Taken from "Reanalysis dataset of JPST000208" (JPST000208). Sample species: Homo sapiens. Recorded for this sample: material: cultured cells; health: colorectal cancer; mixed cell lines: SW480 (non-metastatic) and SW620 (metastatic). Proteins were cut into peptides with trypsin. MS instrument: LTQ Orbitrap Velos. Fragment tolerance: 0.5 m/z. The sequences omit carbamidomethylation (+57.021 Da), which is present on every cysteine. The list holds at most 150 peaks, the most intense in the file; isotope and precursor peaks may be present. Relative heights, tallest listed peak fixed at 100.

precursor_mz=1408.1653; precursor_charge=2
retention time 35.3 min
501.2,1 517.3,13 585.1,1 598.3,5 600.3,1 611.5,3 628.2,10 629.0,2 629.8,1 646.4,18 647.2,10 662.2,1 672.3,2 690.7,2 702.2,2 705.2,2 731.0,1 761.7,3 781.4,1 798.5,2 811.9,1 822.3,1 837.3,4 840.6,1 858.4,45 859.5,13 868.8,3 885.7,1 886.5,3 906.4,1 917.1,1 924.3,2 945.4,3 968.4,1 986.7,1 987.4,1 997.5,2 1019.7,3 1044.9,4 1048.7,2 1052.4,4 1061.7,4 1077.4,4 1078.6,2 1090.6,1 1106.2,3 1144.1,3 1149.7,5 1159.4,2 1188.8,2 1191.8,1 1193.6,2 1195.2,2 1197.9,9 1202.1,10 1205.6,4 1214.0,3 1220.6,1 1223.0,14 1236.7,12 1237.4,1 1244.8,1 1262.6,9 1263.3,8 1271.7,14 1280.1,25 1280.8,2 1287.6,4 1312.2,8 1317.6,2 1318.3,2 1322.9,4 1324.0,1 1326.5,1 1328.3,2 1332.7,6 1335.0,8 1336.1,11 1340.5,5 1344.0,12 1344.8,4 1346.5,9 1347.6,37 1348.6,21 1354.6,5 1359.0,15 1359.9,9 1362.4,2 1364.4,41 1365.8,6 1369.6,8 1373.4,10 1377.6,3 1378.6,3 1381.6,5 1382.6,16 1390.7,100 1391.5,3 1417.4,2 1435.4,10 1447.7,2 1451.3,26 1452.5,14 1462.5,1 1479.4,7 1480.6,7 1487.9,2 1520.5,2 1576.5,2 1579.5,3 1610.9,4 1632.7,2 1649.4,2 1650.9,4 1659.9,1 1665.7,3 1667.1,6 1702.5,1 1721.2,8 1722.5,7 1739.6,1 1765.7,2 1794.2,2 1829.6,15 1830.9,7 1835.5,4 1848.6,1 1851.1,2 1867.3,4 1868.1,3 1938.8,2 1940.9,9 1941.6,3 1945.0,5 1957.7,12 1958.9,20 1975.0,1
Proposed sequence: KKNGNYCVLQMDQSYKPDENEVR - 99%
Chemical formula: C118H187N35O41S2; Calculated mass: 2814.3065 Da; Precursor error: +3.4 ppm; Explained intensity: 42%; Backbone bonds with an ion: 12 of 22; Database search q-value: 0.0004; Protein: Bifunctional purine biosynthesis protein ATIC (ATIC, P31939); Species: Homo sapiens
Matched peaks: y4 517.3 | y5 646.4 | y7 858.4 | y10 1236.7 | y11 1364.4 | y20^2 1223.0 | y21^2 1280.1 | y22^2 1344.0 | b6 705.2 | b9 1077.4 | b10 1205.6 | b12 1451.3 | b13 1579.5 | b15 1829.6 | b16 1957.7 | y5-H2O 628.2 | y11-H2O 1346.5 | y11-NH3 1347.6 | y22-H2O^2 1335.0 | b16-NH3 1940.9 | a7 837.3 | y7+i 859.5 | b9+i 1078.6 | y11-NH3+i 1348.6 | b12+i 1452.5